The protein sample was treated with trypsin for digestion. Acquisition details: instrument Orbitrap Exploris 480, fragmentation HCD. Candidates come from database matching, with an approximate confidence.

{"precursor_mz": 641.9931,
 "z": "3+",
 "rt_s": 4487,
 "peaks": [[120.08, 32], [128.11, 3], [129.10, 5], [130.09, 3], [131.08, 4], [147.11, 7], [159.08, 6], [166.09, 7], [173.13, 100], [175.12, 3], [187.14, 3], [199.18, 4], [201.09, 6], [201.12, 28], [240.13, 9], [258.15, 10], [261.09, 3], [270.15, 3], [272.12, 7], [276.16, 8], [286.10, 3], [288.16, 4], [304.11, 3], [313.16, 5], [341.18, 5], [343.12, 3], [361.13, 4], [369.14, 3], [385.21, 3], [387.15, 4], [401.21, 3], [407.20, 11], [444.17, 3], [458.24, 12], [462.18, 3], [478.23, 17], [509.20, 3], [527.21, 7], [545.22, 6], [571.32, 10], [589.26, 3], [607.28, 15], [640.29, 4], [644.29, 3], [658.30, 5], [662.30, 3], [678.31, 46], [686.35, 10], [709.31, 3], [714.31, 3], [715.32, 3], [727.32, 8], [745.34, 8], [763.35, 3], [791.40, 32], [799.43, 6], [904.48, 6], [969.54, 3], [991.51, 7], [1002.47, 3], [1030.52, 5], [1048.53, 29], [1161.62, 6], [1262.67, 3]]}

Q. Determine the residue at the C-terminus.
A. K, that is, lysine.

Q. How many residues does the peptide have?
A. Its length is 19 residues.

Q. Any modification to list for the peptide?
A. No modification to report.

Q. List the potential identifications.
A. SISASDTTIGSLIAEAMEK - almost certain, 99%

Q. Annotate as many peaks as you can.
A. 129.10 is y1-H2O | 130.09 is y1-NH3 | 131.08 is int SA-CO | 147.11 is y1 | 159.08 is int SA | 173.13 is a2 | 201.09 is int AE | 201.12 is b2 | 258.15 is y2-H2O | 261.09 is int ME | 270.15 is b3-H2O | 272.12 is int AEA | 276.16 is y2 | 286.10 is int SDT-H2O | 288.16 is b3 | 304.11 is int SDT | 341.18 is b4-H2O | 361.13 is int SASD | 385.21 is int IAEA | 407.20 is y3 | 478.23 is y4 | 589.26 is y5-H2O | 607.28 is y5 | 644.29 is b7-H2O | 662.30 is b7 | 678.31 is y6 | 745.34 is b8-H2O | 763.35 is b8 | 791.40 is y7 | 904.48 is y8 | 991.51 is y9 | 1002.47 is b11-H2O | 1030.52 is y10-H2O | 1048.53 is y10 | 1161.62 is y11 | 1262.67 is y12

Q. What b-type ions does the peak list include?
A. b2, b3, b7 and b8.

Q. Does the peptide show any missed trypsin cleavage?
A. No site was missed.